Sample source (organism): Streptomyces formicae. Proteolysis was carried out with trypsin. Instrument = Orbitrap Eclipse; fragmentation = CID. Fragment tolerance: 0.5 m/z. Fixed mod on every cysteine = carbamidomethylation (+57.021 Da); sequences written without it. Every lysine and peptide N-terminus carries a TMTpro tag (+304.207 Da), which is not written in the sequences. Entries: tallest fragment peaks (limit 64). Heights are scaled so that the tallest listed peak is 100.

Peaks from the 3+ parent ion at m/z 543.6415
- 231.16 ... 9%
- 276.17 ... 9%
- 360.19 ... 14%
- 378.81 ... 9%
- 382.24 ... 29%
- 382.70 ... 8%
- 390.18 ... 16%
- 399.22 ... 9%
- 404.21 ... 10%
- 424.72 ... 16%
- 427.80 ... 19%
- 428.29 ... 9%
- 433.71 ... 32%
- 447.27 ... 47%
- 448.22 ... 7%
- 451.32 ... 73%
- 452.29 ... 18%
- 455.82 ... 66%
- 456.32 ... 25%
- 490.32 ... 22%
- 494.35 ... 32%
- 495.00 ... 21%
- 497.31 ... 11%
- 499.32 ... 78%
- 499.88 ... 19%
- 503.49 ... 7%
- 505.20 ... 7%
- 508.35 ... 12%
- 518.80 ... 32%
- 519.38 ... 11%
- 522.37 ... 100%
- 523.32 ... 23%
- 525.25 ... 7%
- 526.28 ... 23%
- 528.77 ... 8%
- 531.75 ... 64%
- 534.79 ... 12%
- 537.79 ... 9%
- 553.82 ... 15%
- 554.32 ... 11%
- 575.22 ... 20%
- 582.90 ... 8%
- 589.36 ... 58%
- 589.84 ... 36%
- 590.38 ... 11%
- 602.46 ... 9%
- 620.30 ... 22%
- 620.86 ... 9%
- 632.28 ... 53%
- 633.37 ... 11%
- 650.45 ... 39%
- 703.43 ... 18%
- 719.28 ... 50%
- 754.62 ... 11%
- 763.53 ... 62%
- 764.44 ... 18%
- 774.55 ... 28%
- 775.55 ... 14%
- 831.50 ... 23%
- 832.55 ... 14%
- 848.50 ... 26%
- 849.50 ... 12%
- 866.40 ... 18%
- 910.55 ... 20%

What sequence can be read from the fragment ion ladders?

The neutral mass is 1627.903 Da for the 3+ precursor at m/z 543.6415.

y ladder (C-terminus first), start = water + proton (19.018):
y? 390.18: +371.16 = a gap of unknown composition
y? 447.27: +57.09 = G
y? 575.22: +127.95 = Q
y? 632.28: +57.06 = G
y? 719.28: +87.00 = S
y? 866.40: +147.12 = F
From the last y ion to the whole peptide (MH+): 762.51 = a gap of unknown composition

b ladder, read from the N-terminal end, beginning with a proton (1.007):
b1 404.21: +403.20 = V with the terminal +304.21
b2 503.49: +99.28 = V
b3 650.45: +146.96 = F
b4 763.53: +113.08 = L/I
b5 910.55: +147.02 = F

What the steps support is VVFLFSGQG[371.16]; they leave the rest open. I and L are not distinguished.

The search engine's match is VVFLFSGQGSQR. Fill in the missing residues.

SQR weighs 371.192, for the gap of 371.16.
Peptide mass: 1627.901 Da (calculated).

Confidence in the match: 99%
Explained peaks: y7++ = 360.19, y3 = 390.18, b1 = 404.21, y8++ = 433.71, y4 = 447.27, y4 iso1 = 448.22, y9++ or b6-H2O++ = 490.32, b6++ = 499.32, b2 = 503.49, b7-H2O++ = 518.80, p-H2O+++ = 537.79, y5 = 575.22, b8-H2O++ = 582.90, b9++ = 620.30, y6 = 632.28, y6 iso1 = 633.37, b3 = 650.45, y7 = 719.28, b4 = 763.53, b4 iso1 = 764.44, y8 = 866.40, b5 = 910.55